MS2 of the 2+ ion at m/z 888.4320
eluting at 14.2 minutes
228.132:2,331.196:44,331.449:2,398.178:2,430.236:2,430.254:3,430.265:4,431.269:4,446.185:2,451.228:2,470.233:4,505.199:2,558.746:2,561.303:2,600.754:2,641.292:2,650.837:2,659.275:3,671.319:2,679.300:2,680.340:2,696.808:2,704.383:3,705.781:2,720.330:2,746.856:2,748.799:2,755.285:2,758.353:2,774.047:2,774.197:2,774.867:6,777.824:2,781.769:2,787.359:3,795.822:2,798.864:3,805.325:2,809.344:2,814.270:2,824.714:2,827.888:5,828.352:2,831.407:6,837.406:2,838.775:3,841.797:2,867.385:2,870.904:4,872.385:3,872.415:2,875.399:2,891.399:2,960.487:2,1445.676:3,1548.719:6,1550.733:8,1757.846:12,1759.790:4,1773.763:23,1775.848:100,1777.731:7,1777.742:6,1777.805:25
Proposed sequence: NLGGQSNNSEMTLVPSK [probable, 90%]
Molecular formula: C72H122N22O28S | Calculated monoisotopic mass: 1774.8520 Da | Bond coverage: 7 of 16 | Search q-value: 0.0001 | Source protein: Transcriptional regulatory protein RCO1 (RCO1, Q04779) | Taxon: Saccharomyces cerevisiae | Order taken from the database: G3-Q5, S6-N7, N8-S9, E10-L13, P15-K17
Identified fragments: y3 +PSK 331.196; y4 +V 430.265; y15 1548.719; y15++ 774.867; y16++ +L 831.407; b2 +NL 228.132; b5 +GGQ 470.233; b7 +SN 671.319; b9 +NS 872.385; b14 1445.676; precursor 1775.848

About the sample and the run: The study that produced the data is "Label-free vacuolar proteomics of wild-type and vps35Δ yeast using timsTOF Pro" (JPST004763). The sample was sourced from Saccharomyces cerevisiae. Sample details: strain: BY4741; material: isolated vacuoles; genotype: vps35 deletion; time: stationary phase. Cleaved with trypsin. The instrument was timsTOF Pro.